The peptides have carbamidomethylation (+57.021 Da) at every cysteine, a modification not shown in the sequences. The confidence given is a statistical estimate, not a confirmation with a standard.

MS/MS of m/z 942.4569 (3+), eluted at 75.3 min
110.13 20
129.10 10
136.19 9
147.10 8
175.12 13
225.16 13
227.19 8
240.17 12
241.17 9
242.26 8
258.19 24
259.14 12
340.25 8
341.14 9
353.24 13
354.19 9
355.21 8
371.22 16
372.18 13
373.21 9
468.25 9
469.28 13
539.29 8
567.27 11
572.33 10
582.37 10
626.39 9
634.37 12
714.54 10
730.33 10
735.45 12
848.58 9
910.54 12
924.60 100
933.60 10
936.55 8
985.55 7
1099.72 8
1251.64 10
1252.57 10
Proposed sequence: HSDQVYIETAADNNPANHLYGNILR
Probability correct: 99%
Runners-up: none close
Elemental formula: C122H185N37O41; Monoisotopic mass: 2824.3529 Da; Precursor error: -1.4 ppm; Share of listed intensity explained: 37%; Cleavages seen: 13 of 24; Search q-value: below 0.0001; Source protein: Putative GCN5-related N-acetyltransferase (SPN3US_0104, G5DEJ7); Species: Salmonella phage
Explained peaks:
110.13 20 H immonium
129.10 10 ?
136.19 9 Y immonium
147.10 8 ?
175.12 13 y1
225.16 13 b2
227.19 8 ?
240.17 12 ?
241.17 9 ?
242.26 8 ?
258.19 24 y4++
259.14 12 ?
340.25 8 b3
341.14 9 ?
353.24 13 ?
354.19 9 ?
355.21 8 ?
371.22 16 ?
372.18 13 ?
373.21 9 ?
468.25 9 b4
469.28 13 ?
539.29 8 a5
567.27 11 b5
572.33 10 y5
582.37 10 ?
626.39 9 ?
634.37 12 y11++
714.54 10 ?
730.33 10 b6
735.45 12 y6
848.58 9 y7
910.54 12 ?
924.60 100 ?
933.60 10 ?
936.55 8 p-H2O+++
985.55 7 y8
1099.72 8 y9
1251.64 10 ?
1252.57 10 ?

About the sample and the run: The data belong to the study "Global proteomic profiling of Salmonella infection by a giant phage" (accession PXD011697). Organism of origin: Salmonella phage SPN3US. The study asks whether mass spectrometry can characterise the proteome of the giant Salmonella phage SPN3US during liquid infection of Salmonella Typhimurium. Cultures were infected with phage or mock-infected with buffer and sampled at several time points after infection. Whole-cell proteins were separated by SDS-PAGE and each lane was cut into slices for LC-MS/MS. Experimental condition: material: cells; medium: M9CA medium with glucose. Protein cleavage by trypsin. Instrument for these spectra: Orbitrap Fusion Lumos. MS2 resolution: low (0.5 m/z tolerance).